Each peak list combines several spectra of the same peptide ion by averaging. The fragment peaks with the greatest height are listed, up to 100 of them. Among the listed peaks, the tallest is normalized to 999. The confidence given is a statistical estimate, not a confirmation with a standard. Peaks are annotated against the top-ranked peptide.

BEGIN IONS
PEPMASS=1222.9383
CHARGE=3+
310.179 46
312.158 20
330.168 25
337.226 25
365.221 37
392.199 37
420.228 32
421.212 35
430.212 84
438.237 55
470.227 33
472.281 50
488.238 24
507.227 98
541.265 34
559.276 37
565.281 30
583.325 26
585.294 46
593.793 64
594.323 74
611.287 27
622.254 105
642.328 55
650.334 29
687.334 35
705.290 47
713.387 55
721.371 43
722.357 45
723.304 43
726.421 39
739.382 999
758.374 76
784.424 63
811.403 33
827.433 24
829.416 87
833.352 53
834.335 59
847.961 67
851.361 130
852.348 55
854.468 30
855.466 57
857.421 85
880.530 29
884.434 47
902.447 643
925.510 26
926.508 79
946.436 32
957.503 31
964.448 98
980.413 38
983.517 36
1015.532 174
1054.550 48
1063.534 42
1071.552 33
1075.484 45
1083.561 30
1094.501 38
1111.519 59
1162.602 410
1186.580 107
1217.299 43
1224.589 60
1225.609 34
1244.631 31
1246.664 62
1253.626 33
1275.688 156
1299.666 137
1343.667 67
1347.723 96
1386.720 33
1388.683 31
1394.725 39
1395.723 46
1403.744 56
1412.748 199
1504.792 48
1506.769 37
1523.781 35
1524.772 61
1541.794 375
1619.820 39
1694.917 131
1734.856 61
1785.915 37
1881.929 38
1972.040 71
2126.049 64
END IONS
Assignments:
ion	m/z
y2	310.179
b3-H2O	312.158
b3	330.168
PFF internal	392.199
y3-H2O	420.228
y3-NH3	421.212
PGFQ internal	430.212
y3	438.237
b5-H2O	470.227
b5	488.238
PFFD internal	507.227
b6-H2O	541.265
b6	559.276
b12 2+	593.793
PFFDD internal	622.254
y5	642.328
b13 2+	650.334
b7	687.334
y6-NH3	722.357
PFFDDT internal	723.304
y6	739.382
b8	758.374
b9-H2O	811.403
b9	829.416
y7	902.447
b10	957.503
y8	1015.532
y17 2+	1063.534
b11	1071.552
y9	1162.602
b12	1186.580
y10	1275.688
b13	1299.666
y11-NH3	1386.720
b14-H2O	1394.725
b14-NH3	1395.723
y11	1403.744
b14	1412.748
y12	1504.792
b15-H2O	1523.781
b15-NH3	1524.772
b15	1541.794
y13	1619.820
y14	1734.856
b17	1785.915
y15	1881.929
y17	2126.049
Top candidate: SLESAAQAAKNDLIEPFFDDTQIFIYPGFQYK (99%)
PTMs: none | Elemental formula: C171H248N38O52 | Explained intensity: 67% | Cleavages seen: 25 of 31 | Taxon: Escherichia coli | Order taken from the database: S1-E3, S4-A5, P16-F17, G28-F29, Y31-K32

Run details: The origin of the sample is Escherichia coli. The spectra were recorded with HCD fragmentation.